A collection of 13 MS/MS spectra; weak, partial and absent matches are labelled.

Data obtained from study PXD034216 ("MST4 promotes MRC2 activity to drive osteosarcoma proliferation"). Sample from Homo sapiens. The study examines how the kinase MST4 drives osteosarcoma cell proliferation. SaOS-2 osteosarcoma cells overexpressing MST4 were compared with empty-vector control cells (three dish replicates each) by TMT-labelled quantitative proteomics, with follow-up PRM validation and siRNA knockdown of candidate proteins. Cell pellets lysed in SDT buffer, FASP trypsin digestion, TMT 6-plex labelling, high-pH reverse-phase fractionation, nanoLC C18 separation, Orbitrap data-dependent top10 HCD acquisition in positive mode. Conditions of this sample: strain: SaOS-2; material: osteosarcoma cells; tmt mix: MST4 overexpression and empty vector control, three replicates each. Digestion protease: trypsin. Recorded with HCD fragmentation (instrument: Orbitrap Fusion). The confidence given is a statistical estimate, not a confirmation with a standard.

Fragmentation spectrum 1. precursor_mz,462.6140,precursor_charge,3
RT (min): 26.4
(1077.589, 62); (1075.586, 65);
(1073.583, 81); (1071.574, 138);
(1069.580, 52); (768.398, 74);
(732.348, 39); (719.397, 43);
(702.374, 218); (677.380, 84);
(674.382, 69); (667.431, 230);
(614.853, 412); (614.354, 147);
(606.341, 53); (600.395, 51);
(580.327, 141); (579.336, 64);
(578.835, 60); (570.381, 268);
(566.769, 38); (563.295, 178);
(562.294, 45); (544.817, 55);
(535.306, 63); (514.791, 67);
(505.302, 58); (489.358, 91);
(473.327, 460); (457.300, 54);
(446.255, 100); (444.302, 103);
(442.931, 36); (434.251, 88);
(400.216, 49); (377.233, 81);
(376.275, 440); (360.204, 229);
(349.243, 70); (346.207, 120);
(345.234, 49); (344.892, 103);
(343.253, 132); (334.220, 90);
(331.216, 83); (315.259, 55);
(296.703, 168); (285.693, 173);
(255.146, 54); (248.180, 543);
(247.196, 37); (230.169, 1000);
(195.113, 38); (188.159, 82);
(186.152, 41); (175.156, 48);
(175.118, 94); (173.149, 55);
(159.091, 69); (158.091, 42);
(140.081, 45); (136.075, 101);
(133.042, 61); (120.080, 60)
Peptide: (+229.16)-FGERPPPK(+229.16)
Confidence in the match: 0.99
PTMs: a TMT 6/10/11-plex tag on the N-terminus and a TMT 6/10/11-plex tag on K8
Molecular formula: C59[13C]8H106N14[15N]2O15
Calculated mass: 1384.8233 Da
Cleavages seen: 6 of 7
Observed mass: 1384.820 Da
Fragment assignments: imm F = 120.080; whole tag = 230.169; y3++ = 285.693; y4++ = 334.220; a1 = 349.243; b4++ = 360.204; y1 = 376.275; b1 = 377.233; b5-NH3++ = 400.216; y2 = 473.327; y7++ = 505.302; a3 = 535.306; b3 = 563.295; y3 = 570.381; y4 = 667.431; b4-NH3 = 702.374; b4 = 719.397

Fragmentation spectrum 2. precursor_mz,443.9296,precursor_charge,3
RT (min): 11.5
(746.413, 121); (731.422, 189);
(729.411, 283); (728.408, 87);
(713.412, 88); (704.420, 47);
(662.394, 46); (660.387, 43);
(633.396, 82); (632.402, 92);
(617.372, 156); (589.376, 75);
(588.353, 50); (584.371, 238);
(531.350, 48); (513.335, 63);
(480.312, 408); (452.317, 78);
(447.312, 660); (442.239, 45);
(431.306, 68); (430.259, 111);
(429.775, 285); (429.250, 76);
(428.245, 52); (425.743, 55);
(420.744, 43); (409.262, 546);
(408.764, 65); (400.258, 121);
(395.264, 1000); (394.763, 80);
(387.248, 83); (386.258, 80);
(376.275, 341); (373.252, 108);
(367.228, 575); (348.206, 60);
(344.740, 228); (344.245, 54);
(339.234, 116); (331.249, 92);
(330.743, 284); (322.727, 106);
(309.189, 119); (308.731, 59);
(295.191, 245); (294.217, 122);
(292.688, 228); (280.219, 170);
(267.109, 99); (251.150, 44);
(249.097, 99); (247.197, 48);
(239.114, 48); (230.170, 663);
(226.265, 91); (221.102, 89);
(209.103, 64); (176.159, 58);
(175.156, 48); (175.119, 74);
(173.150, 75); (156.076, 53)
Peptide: (+229.16)-HIHEHAK(+229.16)
Confidence in the match: 0.99
PTMs: a TMT 6/10/11-plex tag on the N-terminus and a TMT 6/10/11-plex tag on K7
Molecular formula: C54[13C]8H98N16[15N]2O14
Calculated mass: 1328.7719 Da
Cleavages seen: 6 of 6
Observed mass: 1328.767 Da
Fragment assignments: whole tag = 230.170; y3++ = 292.688; b3++ = 309.189; a1 = 339.234; y4-H2O++ = 348.206; b1 = 367.228; y1 = 376.275; y5++ = 425.743; b5++ = 442.239; y2 = 447.312; a2 = 452.317; b2 = 480.312; y3 = 584.371; a3 = 589.376; b3 = 617.372; y4 = 713.412; b4-H2O = 728.408; b4 = 746.413

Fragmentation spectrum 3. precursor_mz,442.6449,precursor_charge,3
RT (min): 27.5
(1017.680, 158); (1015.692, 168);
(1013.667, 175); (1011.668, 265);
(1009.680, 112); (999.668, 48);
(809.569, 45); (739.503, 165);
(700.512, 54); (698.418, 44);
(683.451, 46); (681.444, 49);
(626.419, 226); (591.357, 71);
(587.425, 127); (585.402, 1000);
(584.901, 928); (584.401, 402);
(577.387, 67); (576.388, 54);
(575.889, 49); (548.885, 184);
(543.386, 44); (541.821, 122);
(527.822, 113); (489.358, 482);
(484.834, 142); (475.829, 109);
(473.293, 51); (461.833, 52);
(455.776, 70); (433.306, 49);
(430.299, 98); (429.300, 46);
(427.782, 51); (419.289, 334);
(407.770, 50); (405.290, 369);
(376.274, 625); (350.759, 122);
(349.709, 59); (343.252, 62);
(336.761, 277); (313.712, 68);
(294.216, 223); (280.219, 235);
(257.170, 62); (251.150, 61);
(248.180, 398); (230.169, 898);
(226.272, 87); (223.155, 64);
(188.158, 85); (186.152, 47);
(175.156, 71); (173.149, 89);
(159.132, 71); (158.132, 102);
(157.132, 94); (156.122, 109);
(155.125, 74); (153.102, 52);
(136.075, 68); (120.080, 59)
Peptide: (+229.16)-K(+229.16)LVPVRR
Confidence in the match: 0.35
Observed mass: 1324.913 Da
Fragment assignments: whole tag = 230.169; b1++ = 294.216; y5++ = 313.712; b2++ = 350.759; b5-H2O++ = 489.358; b1 = 587.425; y5 = 626.419; b2 = 700.512; y6 = 739.503

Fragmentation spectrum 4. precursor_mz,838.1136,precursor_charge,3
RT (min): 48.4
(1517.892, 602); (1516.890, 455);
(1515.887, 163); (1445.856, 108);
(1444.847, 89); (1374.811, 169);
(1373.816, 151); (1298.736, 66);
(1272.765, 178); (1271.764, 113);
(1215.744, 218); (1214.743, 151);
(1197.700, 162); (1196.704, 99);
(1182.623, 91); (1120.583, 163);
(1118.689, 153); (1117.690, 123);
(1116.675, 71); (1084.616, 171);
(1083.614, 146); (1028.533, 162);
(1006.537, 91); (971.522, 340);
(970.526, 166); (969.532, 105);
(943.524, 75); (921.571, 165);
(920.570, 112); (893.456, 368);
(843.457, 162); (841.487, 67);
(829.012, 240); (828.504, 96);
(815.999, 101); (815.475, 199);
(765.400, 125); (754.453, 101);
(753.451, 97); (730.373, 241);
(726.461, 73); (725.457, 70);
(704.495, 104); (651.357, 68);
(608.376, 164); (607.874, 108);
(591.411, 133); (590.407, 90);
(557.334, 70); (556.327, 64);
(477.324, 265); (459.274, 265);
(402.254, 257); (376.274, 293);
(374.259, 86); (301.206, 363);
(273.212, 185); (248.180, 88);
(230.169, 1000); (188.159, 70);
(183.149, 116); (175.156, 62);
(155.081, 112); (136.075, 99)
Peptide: (+229.16)-GPMTGGIQGPGPINIGAGGPPQGPR
Confidence in the match: 0.90
PTMs: a TMT 6/10/11-plex tag on the N-terminus
Molecular formula: C106[13C]4H179N32[15N]O32S
Calculated mass: 2511.3219 Da
Cleavages seen: 10 of 24
Observed mass: 2511.319 Da
Fragment assignments: whole tag = 230.169; y6 = 651.357; b6 = 730.373; y8 = 765.400; b7 = 843.457; y10 = 893.456; a8 = 943.524; b8 = 971.522; y11 = 1006.537; b9 = 1028.533; y12 = 1120.583; b11 = 1182.623

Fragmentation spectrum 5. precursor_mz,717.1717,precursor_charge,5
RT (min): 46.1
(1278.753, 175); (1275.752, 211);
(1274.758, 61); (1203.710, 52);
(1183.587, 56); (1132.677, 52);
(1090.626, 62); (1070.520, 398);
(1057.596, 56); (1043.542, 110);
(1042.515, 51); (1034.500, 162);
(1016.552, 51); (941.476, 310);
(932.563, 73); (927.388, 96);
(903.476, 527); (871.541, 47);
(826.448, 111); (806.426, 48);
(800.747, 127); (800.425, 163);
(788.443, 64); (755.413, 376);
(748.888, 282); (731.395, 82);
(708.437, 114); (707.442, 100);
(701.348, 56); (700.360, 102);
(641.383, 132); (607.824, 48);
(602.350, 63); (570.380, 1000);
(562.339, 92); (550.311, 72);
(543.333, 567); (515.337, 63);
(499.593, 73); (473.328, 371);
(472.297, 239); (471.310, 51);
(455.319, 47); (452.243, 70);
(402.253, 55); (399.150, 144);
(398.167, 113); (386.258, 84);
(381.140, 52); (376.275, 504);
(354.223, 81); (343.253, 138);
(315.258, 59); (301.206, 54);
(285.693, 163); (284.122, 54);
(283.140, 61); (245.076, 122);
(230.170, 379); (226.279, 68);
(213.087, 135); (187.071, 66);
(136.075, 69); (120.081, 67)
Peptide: (+229.16)-LEAPDADELPK(+229.16)GEFDPGQDTYQHPPK(+229.16)
Confidence in the match: 0.99
PTMs: a TMT 6/10/11-plex tag on the N-terminus, a TMT 6/10/11-plex tag on K11 and a TMT 6/10/11-plex tag on K26
Molecular formula: C152[13C]12H248N35[15N]3O51
Calculated mass: 3580.8294 Da
Cleavages seen: 15 of 25
Observed mass: 3580.822 Da
Fragment assignments: imm F = 120.081; imm Y = 136.075; int. DA = 187.071; int. PD = 213.087; whole tag = 230.170; int. DE = 245.076; int. PGQ = 283.140; int. APD = 284.122; y3++ = 285.693; a1 = 315.258; b1 = 343.253; y4++ = 354.223; y1 = 376.275; int. DPGQ = 398.167; int. PDAD = 399.150; y2-H2O = 455.319; b2 = 472.297; y2 = 473.328; y11+++ = 499.593; a3 = 515.337; b3 = 543.333; y7++ = 550.311; y3 = 570.380; y8++ = 607.824; int. PK(+229.16)GE = 641.383; y10++ = 700.360; y4 = 707.442; y11++ = 748.888; b5 = 755.413; b6 = 826.448; int. PK(+229.16)GEFD = 903.476; b7 = 941.476; b15++ = 1043.542; b8 = 1070.520

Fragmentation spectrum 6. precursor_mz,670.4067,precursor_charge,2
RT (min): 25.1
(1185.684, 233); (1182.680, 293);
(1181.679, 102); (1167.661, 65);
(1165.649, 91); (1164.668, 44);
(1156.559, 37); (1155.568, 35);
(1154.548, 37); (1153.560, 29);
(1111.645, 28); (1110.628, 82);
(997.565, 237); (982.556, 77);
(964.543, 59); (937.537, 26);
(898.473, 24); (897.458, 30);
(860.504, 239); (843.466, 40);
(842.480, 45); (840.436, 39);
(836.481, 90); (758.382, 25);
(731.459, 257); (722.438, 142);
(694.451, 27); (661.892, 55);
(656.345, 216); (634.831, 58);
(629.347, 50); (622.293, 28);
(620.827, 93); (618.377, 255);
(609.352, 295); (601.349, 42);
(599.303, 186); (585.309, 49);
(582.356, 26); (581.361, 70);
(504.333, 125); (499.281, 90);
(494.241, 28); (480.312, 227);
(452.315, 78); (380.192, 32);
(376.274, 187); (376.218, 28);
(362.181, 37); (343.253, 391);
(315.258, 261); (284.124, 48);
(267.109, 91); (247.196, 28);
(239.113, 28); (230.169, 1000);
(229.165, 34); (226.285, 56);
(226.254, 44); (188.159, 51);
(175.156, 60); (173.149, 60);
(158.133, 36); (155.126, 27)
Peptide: (+229.16)-LHELNQK(+229.16)
Confidence in the match: 0.99
PTMs: a TMT 6/10/11-plex tag on the N-terminus and a TMT 6/10/11-plex tag on K7
Molecular formula: C54[13C]8H104N14[15N]2O16
Calculated mass: 1338.8025 Da
Cleavages seen: 6 of 6
Observed mass: 1338.799 Da
Fragment assignments: whole tag = 230.169; int. HE-CO = 239.113; int. HE = 267.109; a1 = 315.258; b1 = 343.253; int. HEL-H2O = 362.181; y1 = 376.274; int. HEL = 380.192; a2 = 452.315; b2 = 480.312; y6++ = 499.281; y2 = 504.333; a3 = 581.361; y3-NH3 = 601.349; b3 = 609.352; y3 = 618.377; parent-NH3++ = 661.892; b4 = 722.438; y4 = 731.459; b5 = 836.481; y5-NH3 = 843.466; y5 = 860.504; b6 = 964.543; y6 = 997.565

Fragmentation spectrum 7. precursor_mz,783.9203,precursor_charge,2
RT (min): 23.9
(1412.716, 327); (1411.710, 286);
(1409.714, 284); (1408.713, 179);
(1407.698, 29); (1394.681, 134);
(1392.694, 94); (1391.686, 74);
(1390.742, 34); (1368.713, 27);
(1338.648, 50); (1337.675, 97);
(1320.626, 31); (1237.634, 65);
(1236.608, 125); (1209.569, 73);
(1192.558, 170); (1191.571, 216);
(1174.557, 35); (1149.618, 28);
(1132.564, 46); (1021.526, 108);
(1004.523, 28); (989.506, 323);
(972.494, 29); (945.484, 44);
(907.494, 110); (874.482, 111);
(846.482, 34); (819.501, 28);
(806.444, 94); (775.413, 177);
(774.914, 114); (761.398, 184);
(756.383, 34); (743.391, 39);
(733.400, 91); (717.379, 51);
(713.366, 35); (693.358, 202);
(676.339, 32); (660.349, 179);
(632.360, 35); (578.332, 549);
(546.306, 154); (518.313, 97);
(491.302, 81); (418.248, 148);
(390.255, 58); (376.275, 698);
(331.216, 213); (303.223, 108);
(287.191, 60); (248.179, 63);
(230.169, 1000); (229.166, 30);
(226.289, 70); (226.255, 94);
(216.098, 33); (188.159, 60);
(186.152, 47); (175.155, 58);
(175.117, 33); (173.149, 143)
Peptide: (+229.16)-TSQNTLDSDK(+229.16)
Confidence in the match: 0.99
PTMs: a TMT 6/10/11-plex tag on the N-terminus and a TMT 6/10/11-plex tag on K10
Molecular formula: C59[13C]8H113N15[15N]2O25
Calculated mass: 1565.8303 Da
Cleavages seen: 9 of 9
Observed mass: 1565.826 Da
Fragment assignments: int. SQ = 216.098; whole tag = 230.169; a1 = 303.223; b1 = 331.216; y1 = 376.275; a2 = 390.255; b2 = 418.248; y2 = 491.302; a3 = 518.313; b3 = 546.306; y3 = 578.332; b4 = 660.349; y4-NH3 = 676.339; y4 = 693.358; a5 = 733.400; b5-H2O = 743.391; b5 = 761.398; parent-H2O++ = 774.914; parent-NH3++ = 775.413; y5 = 806.444; a6 = 846.482; b6 = 874.482; y6 = 907.494; b7 = 989.506; y7 = 1021.526; y8-NH3 = 1132.564; b9 = 1191.571; y9 = 1236.608

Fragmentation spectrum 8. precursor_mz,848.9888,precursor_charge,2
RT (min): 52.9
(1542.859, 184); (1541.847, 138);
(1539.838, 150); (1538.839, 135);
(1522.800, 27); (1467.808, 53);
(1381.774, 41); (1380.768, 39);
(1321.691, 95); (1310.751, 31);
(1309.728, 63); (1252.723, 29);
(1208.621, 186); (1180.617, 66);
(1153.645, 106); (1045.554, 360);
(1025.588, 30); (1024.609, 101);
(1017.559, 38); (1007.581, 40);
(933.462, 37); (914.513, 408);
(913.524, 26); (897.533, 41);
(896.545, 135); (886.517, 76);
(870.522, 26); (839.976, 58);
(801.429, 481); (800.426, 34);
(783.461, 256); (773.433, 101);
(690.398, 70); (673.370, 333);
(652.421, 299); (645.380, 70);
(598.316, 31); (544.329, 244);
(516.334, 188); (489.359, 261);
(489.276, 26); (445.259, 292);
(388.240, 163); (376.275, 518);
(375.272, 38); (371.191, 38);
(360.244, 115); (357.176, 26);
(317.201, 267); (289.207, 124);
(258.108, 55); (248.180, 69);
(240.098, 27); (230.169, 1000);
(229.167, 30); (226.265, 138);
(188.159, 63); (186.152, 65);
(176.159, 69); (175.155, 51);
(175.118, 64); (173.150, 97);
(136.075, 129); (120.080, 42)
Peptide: (+229.16)-SAGVEQLMYIK(+229.16)
Confidence in the match: 0.99
PTMs: a TMT 6/10/11-plex tag on the N-terminus and a TMT 6/10/11-plex tag on K11
Molecular formula: C71[13C]8H131N15[15N]2O21S
Calculated mass: 1695.9635 Da
Cleavages seen: 10 of 10
Observed mass: 1695.963 Da
Fragment assignments: imm Y = 136.075; whole tag = 230.169; int. EQ-H2O = 240.098; int. EQ = 258.108; a1 = 289.207; b1 = 317.201; int. VEQ = 357.176; a2 = 360.244; int. EQL = 371.191; y1 = 376.275; b2 = 388.240; b3 = 445.259; y2 = 489.359; a4 = 516.334; b4 = 544.329; a5 = 645.380; y3 = 652.421; b5 = 673.370; a6 = 773.433; y4 = 783.461; b6 = 801.429; parent-H2O++ = 839.976; a7 = 886.517; y5 = 896.545; b7 = 914.513; y6-NH3 = 1007.581; a8 = 1017.559; y6 = 1024.609; b8 = 1045.554; y7 = 1153.645; a9 = 1180.617; b9 = 1208.621; y8 = 1252.723; y9 = 1309.728; b10 = 1321.691; y10 = 1380.768; y10 isotope = 1381.774

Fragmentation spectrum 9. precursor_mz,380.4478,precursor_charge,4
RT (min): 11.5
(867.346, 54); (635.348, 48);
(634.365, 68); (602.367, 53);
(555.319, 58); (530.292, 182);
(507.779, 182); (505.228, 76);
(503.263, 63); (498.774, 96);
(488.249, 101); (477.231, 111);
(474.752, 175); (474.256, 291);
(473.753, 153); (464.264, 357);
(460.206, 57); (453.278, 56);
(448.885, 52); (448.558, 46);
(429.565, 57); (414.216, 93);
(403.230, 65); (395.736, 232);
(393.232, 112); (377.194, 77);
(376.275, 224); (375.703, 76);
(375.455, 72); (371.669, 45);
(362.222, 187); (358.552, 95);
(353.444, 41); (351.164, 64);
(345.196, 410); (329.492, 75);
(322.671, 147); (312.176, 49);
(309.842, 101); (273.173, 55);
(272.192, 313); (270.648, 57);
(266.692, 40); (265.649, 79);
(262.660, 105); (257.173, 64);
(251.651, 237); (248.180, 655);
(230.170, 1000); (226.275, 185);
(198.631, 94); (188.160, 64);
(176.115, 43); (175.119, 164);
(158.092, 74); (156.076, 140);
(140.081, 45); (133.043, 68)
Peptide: (+229.16)-DC(+57.02)SHREEK(+229.16)
Confidence in the match: 0.99
PTMs: a TMT 6/10/11-plex tag on the N-terminus, carbamidomethylation on C2 and a TMT 6/10/11-plex tag on K8
Molecular formula: C56[13C]8H105N17[15N]2O21S
Calculated mass: 1517.7662 Da
Cleavages seen: 6 of 7
Observed mass: 1517.762 Da
Fragment assignments: imm C(cam) = 133.043; whole tag = 230.170; y5+++ = 309.842; b1 = 345.196; y1 = 376.275; y4++ = 395.736; y5++ = 464.264; a2 = 477.231; y6-H2O++ = 498.774; b2 = 505.228; y6++ = 507.779; y3 = 634.365

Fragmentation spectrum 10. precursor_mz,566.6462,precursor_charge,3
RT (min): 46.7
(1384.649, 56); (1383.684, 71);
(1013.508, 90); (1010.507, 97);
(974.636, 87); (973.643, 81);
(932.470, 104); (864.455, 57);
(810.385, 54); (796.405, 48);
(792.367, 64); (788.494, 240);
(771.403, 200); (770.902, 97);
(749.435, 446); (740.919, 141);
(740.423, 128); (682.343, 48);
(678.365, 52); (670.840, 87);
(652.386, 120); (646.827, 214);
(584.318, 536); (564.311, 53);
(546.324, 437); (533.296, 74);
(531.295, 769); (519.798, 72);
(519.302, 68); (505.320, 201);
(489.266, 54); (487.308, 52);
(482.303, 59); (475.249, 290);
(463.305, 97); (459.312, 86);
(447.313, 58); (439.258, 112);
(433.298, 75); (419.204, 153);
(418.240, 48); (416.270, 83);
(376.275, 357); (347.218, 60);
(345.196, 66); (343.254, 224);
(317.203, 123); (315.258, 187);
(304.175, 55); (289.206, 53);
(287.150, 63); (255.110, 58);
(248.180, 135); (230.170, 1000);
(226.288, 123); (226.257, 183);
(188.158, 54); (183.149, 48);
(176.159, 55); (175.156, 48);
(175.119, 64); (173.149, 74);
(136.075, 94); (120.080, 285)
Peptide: (+229.16)-SVDFRDPFEK(+229.16)
Confidence in the match: 0.99
PTMs: a TMT 6/10/11-plex tag on the N-terminus and a TMT 6/10/11-plex tag on K10
Molecular formula: C72[13C]8H122N16[15N]2O22
Calculated mass: 1696.9190 Da
Cleavages seen: 9 of 9
Observed mass: 1696.917 Da
Fragment assignments: imm F = 120.080; whole tag = 230.170; a1 = 289.206; b1 = 317.203; y1 = 376.275; b2 = 416.270; int. DFR = 419.204; b6++ = 475.249; y2-H2O = 487.308; y2 = 505.320; b3 = 531.295; y7++ = 584.318; y3 = 652.386; b4 = 678.365; y4 = 749.435; y5 = 864.455; b6-NH3 = 932.470

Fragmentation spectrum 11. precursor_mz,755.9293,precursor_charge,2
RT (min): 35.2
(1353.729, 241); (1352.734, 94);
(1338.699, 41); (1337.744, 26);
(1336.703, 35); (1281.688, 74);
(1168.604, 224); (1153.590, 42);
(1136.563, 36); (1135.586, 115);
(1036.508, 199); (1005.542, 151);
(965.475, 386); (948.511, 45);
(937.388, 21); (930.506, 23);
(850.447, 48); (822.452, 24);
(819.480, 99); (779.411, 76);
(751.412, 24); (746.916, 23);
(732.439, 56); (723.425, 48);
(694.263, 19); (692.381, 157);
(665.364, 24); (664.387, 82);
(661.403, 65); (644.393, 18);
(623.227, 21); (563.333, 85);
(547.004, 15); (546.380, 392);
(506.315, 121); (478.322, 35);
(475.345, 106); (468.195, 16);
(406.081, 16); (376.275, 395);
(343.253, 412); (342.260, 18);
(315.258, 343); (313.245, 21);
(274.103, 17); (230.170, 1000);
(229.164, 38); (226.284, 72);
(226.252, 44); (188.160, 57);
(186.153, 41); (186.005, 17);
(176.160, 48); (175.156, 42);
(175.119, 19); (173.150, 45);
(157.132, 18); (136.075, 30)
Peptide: (+229.16)-IYGESADAVK(+229.16)
Confidence in the match: 0.99
PTMs: a TMT 6/10/11-plex tag on the N-terminus and a TMT 6/10/11-plex tag on K10
Molecular formula: C62[13C]8H113N13[15N]2O21
Calculated mass: 1509.8445 Da
Cleavages seen: 9 of 9
Observed mass: 1509.844 Da
Fragment assignments: imm Y = 136.075; whole tag = 230.170; int. GES = 274.103; a1 = 315.258; b1 = 343.253; y1 = 376.275; y2 = 475.345; a2 = 478.322; b2 = 506.315; y3 = 546.380; b3 = 563.333; y4-NH3 = 644.393; y4 = 661.403; a4 = 664.387; b4 = 692.381; y5 = 732.439; parent-H2O++ = 746.916; a5 = 751.412; b5 = 779.411; y6 = 819.480; a6 = 822.452; b6 = 850.447; y7-H2O = 930.506; y7 = 948.511; b7 = 965.475; y8 = 1005.542; b8 = 1036.508; b9 = 1135.586; y9 = 1168.604

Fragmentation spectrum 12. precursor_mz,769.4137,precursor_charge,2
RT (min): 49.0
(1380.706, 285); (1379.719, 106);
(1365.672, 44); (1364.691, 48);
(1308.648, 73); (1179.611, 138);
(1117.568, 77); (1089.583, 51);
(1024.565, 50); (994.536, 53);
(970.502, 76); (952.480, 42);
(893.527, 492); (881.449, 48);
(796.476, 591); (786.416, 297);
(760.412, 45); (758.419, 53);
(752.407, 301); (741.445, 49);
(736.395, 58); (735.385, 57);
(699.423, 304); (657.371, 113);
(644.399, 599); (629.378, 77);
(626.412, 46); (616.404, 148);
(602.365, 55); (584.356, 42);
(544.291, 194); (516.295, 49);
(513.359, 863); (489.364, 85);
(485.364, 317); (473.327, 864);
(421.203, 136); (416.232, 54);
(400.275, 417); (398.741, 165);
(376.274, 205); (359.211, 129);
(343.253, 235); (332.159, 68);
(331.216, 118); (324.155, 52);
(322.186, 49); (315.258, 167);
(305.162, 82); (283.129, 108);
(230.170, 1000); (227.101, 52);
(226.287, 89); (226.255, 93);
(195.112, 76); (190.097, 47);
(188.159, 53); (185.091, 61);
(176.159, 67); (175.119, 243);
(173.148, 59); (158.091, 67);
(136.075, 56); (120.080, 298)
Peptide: (+229.16)-EGQIEPSFVFR
Confidence in the match: 0.99
PTMs: a TMT 6/10/11-plex tag on the N-terminus
Molecular formula: C68[13C]4H109N16[15N]O20
Calculated mass: 1536.8139 Da
Cleavages seen: 9 of 10
Observed mass: 1536.813 Da
Fragment assignments: imm F = 120.080; y1-NH3 = 158.091; y1 = 175.119; whole tag = 230.170; y2-NH3 = 305.162; y2 = 322.186; a1 = 331.216; int. PSF = 332.159; b1 = 359.211; b2 = 416.232; a3 = 516.295; b3 = 544.291; a4 = 629.378; b4 = 657.371; y6-NH3 = 735.385; y6 = 752.407; a5 = 758.419; parent-H2O++ = 760.412; b5 = 786.416; y7 = 881.449; b7 = 970.502; y8 = 994.536; b8 = 1117.568; y10 = 1179.611

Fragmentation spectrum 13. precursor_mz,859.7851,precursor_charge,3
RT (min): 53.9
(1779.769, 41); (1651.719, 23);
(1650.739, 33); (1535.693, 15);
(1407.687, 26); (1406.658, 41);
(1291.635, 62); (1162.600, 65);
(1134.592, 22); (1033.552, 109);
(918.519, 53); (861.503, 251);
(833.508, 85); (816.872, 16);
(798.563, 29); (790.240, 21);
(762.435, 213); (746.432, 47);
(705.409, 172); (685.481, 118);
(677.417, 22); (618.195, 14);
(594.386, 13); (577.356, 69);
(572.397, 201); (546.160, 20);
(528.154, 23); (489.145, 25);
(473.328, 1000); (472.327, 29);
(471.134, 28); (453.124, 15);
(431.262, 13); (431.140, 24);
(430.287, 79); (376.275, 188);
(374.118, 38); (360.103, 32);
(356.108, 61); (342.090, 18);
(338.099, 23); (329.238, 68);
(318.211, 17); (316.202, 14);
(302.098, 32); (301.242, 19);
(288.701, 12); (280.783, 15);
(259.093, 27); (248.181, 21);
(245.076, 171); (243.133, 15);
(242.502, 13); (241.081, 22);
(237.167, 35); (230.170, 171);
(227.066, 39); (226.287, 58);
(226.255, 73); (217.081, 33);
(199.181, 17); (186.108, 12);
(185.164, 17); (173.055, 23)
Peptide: (+229.16)-VTFQGVGDEEDEDEIIVPK(+229.16)
Confidence in the match: 0.99
PTMs: a TMT 6/10/11-plex tag on the N-terminus and a TMT 6/10/11-plex tag on K19
Molecular formula: C108[13C]8H183N23[15N]2O40
Calculated mass: 2576.3263 Da
Cleavages seen: 18 of 18
Observed mass: 2576.333 Da
Fragment assignments: int. GD = 173.055; int. DE-CO = 217.081; int. DE-H2O = 227.066; whole tag = 230.170; y2++ = 237.167; int. EE-H2O = 241.081; int. EI = 243.133; int. DE = 245.076; int. EE = 259.093; a1 = 301.242; int. GDE = 302.098; b1 = 329.238; int. DED-H2O = 342.090; int. DEE-H2O = 356.108; int. DED = 360.103; int. DEE = 374.118; y1 = 376.275; b2 = 430.287; int. GDEE = 431.140; y2 = 473.328; int. DEED = 489.145; y3 = 572.397; b3 = 577.356; a4 = 677.417; y4 = 685.481; b4 = 705.409; b5 = 762.435; y5 = 798.563; a6 = 833.508; b6 = 861.503; b7 = 918.519; b8 = 1033.552; a9 = 1134.592; b9 = 1162.600; b10 = 1291.635; b11 = 1406.658; b12 = 1535.693; b13 = 1650.739; b14 = 1779.769